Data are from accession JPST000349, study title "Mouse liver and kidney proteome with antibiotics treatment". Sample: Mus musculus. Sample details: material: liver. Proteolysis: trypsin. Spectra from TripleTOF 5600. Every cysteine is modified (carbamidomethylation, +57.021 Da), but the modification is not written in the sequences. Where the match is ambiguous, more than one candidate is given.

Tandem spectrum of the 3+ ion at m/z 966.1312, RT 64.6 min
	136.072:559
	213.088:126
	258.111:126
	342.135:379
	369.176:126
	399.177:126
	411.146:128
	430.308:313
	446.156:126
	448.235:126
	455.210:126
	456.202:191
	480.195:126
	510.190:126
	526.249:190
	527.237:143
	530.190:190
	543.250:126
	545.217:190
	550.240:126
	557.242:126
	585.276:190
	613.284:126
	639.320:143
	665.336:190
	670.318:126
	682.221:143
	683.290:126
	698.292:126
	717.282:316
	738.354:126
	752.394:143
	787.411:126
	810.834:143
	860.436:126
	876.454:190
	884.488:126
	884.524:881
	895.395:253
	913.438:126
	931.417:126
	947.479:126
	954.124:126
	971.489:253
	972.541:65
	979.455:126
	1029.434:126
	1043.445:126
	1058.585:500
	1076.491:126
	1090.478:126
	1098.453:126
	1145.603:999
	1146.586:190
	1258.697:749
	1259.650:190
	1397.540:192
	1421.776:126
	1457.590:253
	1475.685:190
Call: TNDDVDGPVEGAGFTYISSSPDEIALVK
Estimated probability: 0.90
Runners-up: none
Mods: none
Formula: C126H194N30O48
Calculated monoisotopic mass: 2895.3662 Da
Error: +1.9 ppm
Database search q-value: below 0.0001
Protein: Phospholipid-transporting ATPase 11C (Atp11c, Q9QZW0)
Residues: 476-503
Taxon: Mus musculus
Measured neutral mass: 2895.372 Da
Order taken from the database: T1-D4, D6-G7, P8-T15, P21-I24, A25-K28
Ion assignments:
ion	m/z
y4+	430.308
y8+	884.524
y10+	1058.585
y11+	1145.603
y12+	1258.697
y13+	1421.776
b4+	446.156
b5+	545.217
b7+	717.282
b9-H2O+	895.395
b15-H2O+	1457.590
int(EGA)	258.111
int(PDE)	342.135